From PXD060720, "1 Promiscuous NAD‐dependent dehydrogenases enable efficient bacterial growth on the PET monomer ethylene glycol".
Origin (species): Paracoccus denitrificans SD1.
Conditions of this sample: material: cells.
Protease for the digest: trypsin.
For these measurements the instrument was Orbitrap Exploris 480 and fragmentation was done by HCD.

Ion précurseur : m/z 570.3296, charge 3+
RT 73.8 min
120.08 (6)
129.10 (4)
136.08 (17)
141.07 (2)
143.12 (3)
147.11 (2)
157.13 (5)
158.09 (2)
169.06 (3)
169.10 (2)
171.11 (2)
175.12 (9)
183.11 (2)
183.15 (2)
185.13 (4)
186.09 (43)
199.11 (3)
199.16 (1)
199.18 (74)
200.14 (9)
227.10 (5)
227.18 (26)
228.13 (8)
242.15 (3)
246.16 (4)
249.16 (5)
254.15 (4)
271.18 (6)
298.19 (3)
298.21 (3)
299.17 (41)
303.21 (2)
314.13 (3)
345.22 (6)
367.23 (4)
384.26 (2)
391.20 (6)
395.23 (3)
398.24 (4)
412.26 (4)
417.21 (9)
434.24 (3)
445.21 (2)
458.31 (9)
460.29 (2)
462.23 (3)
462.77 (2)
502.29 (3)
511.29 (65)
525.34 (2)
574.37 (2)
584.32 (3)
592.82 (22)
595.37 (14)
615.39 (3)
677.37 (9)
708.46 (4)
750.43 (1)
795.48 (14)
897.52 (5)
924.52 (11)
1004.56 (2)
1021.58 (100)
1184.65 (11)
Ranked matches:
- LIANLYPESIHLVAR - confident, 99%
PTMs: none
Chemical formula: C79H129N21O21
Precursor mass error: -0.1 ppm
Explained intensity: 86%
Protein: TRAP transporter solute receptor, TAXI family (Pden_0664, A1AZT2)
Neutral mass: 1707.967 Da
Residues the ladder does not order: none
Interpreted peaks:
| m/z | ion |
|---|---|
| 1021.58 | y9 |
| 199.18 | a2 |
| 511.29 | y9^2+ |
| 186.09 | int(AN) |
| 299.17 | int(IAN) |
| 227.18 | b2 |
| 592.82 | y10^2+ |
| 136.08 | Y immonium |
| 795.48 | y7 |
| 595.37 | y5 |
| 924.52 | y8 |
| 1184.65 | y10 |
| 175.12 | y1 |
| 200.14 | int(NL-CO) |
| 458.31 | y4 |
| 228.13 | int(NL) |
| 391.20 | int(NLY) |
| 345.22 | y3 |
| 227.10 | int(PE) |
| 157.13 | int(IA-CO) |
| 708.46 | y6 |
| 185.13 | int(IA) |
| 398.24 | y7^2+ |
| 412.26 | b4 |
| 246.16 | y2 |
| 462.23 | int(ANLY) |
| 143.12 | int(VA-CO) |
| 314.13 | int(PES) |
| 502.29 | y9-H2O^2+ |
| 395.23 | b4-NH3 |
| 584.32 | y10-NH3^2+ |
| 298.21 | b3 |
| 298.19 | y5^2+ |
| 199.11 | int(PE-CO) |
| 1004.56 | y9-NH3 |
| 462.77 | y8^2+ |
| 171.11 | int(VA) |
| 158.09 | y1-NH3 |
| 384.26 | a4 |
| 525.34 | b5 |